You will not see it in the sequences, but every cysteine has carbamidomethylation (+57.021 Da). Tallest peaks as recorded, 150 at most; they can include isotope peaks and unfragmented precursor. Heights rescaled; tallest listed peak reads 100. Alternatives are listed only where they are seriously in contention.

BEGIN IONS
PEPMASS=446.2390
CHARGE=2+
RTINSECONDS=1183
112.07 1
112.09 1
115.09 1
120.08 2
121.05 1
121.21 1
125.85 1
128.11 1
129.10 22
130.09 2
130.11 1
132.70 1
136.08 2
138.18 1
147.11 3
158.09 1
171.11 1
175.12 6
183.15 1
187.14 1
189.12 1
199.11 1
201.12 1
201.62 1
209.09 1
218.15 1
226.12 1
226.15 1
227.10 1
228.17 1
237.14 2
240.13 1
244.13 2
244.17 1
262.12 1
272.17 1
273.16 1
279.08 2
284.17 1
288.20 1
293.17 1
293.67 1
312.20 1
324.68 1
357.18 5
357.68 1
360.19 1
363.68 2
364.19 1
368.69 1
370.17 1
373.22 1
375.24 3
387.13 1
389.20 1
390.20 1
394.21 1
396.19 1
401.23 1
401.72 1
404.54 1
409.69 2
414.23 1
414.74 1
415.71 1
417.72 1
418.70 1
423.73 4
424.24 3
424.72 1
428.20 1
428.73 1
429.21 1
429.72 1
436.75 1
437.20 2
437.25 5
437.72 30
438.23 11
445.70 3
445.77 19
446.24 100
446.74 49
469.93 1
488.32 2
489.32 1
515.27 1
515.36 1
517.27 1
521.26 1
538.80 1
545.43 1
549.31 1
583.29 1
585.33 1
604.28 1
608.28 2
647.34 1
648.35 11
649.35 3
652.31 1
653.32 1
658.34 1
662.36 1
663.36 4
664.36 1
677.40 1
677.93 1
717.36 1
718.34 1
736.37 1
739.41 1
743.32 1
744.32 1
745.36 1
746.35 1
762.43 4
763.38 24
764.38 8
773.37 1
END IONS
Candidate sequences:
1. KDCLSIR	0.99
Mods: only the fixed ones
Chemical formula: C36H66N12O12S
Share of listed intensity explained: 64%
Bond coverage: 6 of 6
Residues whose order the peaks leave open: none
What each peak is:
446.24,precursor^2+
446.74,precursor^2+ isotope
437.72,precursor-17^2+
763.38,y6
438.23,precursor-17^2+ isotope
648.35,y5
764.38,y6 isotope
175.12,y1
649.35,y5 isotope
375.24,y3
244.13,b2
488.32,y4
226.12,b2-18
717.36,b6
288.20,y2
227.10,b2-17
158.09,y1-17
489.32,y4 isotope
745.36,y6-18
746.35,y6-17
324.68,y5^2+
604.28,b5
387.13,b3-17
112.09,R-17 immonium

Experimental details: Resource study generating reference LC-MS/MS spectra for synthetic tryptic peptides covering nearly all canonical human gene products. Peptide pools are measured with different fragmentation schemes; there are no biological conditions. Sample conditions: run type: standard. The method of fragmentation was HCD. Source: synthetic peptides.